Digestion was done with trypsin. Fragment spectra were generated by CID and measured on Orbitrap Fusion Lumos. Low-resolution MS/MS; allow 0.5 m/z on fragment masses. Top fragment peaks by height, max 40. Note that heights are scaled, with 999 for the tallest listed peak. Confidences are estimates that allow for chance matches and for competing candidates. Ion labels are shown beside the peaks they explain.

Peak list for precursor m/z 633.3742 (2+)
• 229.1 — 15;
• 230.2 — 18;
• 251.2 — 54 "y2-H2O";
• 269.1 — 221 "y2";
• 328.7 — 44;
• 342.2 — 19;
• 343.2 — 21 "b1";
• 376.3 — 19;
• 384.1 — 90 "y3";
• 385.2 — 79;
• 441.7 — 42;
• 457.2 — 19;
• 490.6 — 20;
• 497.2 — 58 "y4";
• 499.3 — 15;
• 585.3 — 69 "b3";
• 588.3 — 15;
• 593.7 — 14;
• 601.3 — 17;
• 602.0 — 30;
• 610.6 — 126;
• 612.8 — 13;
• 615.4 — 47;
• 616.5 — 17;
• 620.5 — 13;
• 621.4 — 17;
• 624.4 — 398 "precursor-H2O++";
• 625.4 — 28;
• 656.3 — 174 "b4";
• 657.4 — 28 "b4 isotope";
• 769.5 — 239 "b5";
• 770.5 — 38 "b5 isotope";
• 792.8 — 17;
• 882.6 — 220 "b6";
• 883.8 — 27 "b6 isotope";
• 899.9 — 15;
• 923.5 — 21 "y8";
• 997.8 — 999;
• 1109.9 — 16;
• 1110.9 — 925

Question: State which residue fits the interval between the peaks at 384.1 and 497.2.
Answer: A gap of 113.1 fits leucine or isoleucine (L/I), residue mass 113.1.

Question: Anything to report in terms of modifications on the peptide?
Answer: Yes, the following: a TMT 6/10/11-plex tag on the N-terminus.

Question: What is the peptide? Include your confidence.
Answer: [TMT6plex]-LNQALLDLH
Reliability: high
Other candidates: none close

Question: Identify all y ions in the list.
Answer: y2, y3, y4 and y8.